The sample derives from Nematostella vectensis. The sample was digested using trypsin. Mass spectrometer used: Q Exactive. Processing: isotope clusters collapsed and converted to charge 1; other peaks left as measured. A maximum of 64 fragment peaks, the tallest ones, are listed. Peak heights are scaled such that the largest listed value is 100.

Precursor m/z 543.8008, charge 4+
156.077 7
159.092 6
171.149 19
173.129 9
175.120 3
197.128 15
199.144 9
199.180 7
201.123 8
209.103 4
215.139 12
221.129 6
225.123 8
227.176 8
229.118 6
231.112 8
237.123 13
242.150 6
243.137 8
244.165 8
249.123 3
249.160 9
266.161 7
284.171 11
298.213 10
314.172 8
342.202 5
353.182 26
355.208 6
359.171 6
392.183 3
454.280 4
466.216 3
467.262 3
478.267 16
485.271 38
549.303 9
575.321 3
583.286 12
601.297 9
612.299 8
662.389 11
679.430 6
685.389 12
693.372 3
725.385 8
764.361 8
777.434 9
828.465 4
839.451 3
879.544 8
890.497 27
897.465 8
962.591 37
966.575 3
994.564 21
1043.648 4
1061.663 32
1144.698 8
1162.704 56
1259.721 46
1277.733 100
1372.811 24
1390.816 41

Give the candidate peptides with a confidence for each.
ELQFTYLDTVGRPVVVAHK (0.99)

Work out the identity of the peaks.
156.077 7 ?
159.092 6 ?
171.149 19 internal-VV-CO
173.129 9 internal-TV-CO
175.120 3 ?
197.128 15 internal-PV
199.144 9 internal-VV
199.180 7 ?
201.123 8 internal-TV
209.103 4 internal-AH
215.139 12 a2
221.129 6 internal-FT-CO
225.123 8 b2-H2O
227.176 8 ?
229.118 6 internal-LD
231.112 8 internal-FT-H2O
237.123 13 ?
242.150 6 internal-LQ
243.137 8 b2
244.165 8 ?
249.123 3 internal-FT
249.160 9 ?
266.161 7 y2-H2O
284.171 11 y2
298.213 10 internal-VVV
314.172 8 ?
342.202 5 ?
353.182 26 b3-H2O
355.208 6 y3
359.171 6 ?
392.183 3 internal-YLD
454.280 4 y4
466.216 3 ?
467.262 3 ?
478.267 16 ?
485.271 38 ?
549.303 9 ?
575.321 3 ?
583.286 12 ?
601.297 9 b5-H2O
612.299 8 ?
662.389 11 ?
679.430 6 ?
685.389 12 ?
693.372 3 ?
725.385 8 ?
764.361 8 b6-H2O
777.434 9 y14²⁺
828.465 4 ?
839.451 3 ?
879.544 8 ?
890.497 27 ?
897.465 8 ?
962.591 37 y9
966.575 3 ?
994.564 21 ?
1043.648 4 ?
1061.663 32 y10
1144.698 8 y11-H2O
1162.704 56 y11
1259.721 46 y12-H2O
1277.733 100 y12
1372.811 24 y13-H2O
1390.816 41 y13

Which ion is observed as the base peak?
At m/z 1277.733: y12, corresponding to the last 12 residues (DTVGRPVVVAHK), charge 1+.

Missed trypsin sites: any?
There are none.

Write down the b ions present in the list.
b2.

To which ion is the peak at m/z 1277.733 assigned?
Identity of m/z 1277.733: y12 - the last 12 residues (DTVGRPVVVAHK), charge 1+.